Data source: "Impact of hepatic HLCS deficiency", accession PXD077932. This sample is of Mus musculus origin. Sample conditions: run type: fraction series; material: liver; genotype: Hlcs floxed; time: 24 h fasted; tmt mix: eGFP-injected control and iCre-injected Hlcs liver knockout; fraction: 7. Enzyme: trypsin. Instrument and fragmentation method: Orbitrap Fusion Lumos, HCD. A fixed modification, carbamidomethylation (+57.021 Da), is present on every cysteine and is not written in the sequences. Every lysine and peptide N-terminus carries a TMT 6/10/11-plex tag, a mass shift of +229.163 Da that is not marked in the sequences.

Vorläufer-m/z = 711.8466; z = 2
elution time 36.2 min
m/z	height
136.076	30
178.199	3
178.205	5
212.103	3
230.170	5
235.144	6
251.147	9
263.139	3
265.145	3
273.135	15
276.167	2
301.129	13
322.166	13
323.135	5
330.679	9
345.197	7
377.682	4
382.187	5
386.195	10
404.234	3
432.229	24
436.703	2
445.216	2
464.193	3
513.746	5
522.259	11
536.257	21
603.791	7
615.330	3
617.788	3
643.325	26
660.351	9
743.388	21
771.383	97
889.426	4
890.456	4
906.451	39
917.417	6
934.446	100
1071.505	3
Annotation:
- 345.197: b1
- 432.229: b2
- 643.325: b4
- 771.383: b5
- 934.446: b6
- 1071.505: b7
- 536.257: b7^2+
- 617.788: b8^2+
- 917.417: b6-NH3
- 404.234: a2
- 615.330: a4
- 743.388: a5
- 906.451: a6
- 212.103: int(PN)
- 235.144: int(YV-CO)
- 263.139: int(YV)
- 273.135: int(YH-CO)
- 301.129: int(YH)
- 464.193: int(YHY)
- 136.076: imm Y
- 230.170: intact tag
Match: DSPNQYHYVA (0.99)
Intensity explained: 79% | Bond coverage: 7 of 9 | Organism: Mus musculus | Observed mass: 1421.679 Da